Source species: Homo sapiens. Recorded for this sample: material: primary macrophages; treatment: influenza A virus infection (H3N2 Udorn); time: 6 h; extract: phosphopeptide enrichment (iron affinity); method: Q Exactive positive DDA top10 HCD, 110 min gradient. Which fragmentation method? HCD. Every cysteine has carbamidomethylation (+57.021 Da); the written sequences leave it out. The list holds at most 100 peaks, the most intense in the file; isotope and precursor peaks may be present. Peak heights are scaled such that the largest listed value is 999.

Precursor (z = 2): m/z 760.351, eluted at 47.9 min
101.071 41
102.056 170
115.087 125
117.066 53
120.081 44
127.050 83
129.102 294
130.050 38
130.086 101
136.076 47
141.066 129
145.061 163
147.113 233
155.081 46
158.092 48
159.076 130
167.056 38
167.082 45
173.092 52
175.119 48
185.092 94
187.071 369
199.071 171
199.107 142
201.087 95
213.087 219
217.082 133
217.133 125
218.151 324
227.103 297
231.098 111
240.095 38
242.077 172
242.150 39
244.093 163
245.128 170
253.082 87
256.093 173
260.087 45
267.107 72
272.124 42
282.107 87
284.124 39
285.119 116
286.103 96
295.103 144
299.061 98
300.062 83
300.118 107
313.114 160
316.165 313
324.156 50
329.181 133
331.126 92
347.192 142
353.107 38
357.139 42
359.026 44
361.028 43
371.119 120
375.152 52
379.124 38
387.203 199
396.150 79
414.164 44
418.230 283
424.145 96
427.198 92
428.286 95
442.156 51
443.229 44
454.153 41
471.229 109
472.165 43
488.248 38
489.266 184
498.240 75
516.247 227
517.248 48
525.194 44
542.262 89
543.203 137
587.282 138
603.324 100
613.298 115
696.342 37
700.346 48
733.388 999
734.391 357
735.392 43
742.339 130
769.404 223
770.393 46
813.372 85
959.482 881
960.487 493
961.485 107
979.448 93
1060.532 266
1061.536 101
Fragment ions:
y(1) +K	147.113
y(2) +A	218.151
y(3) +E	347.192
y(4) +A	418.230
y(5) +A	489.266
y(7) +PF	733.388
y(9) +PE	959.482
y(10) +T	1060.532
b(2) +AD	187.071
b(3) +G	244.093
b(4) +S	331.126
y(1)-H2O	129.102
y(1)-NH3	130.086
y(3)-H2O	329.181
b(4)-H2O	313.114
b(5)-H2O	442.156
b(6)-H2O	543.203
a(2)	159.076
DGS-H2O internal	242.077
DGS internal	260.087
AAE internal	272.124
PFA internal	316.165
PEP internal	324.156
GSET internal	375.152
PFAA internal	387.203
PFAAE internal	516.247
PEPFA internal	542.262
PFAAEA internal	587.282
PEPFAA internal	613.298
immonium E	102.056
immonium F	120.081
PFAAE internal iso1	517.248
y(7) iso1	734.391
y(7) iso2	735.392
y(9) iso1	960.487
y(9) iso2	961.485
y(10) iso1	1061.536
Candidate peptides: {"ADGSETPEPFAAEAK": "confident, 99%"}
Elemental formula: C65H98N16O26
Calculated mass: 1518.6838 Da
Intensity explained: 58%
Cleavages seen: 11 of 14
Species: Homo sapiens
Order taken from the database: A1-D2, P7-E8, P9-F10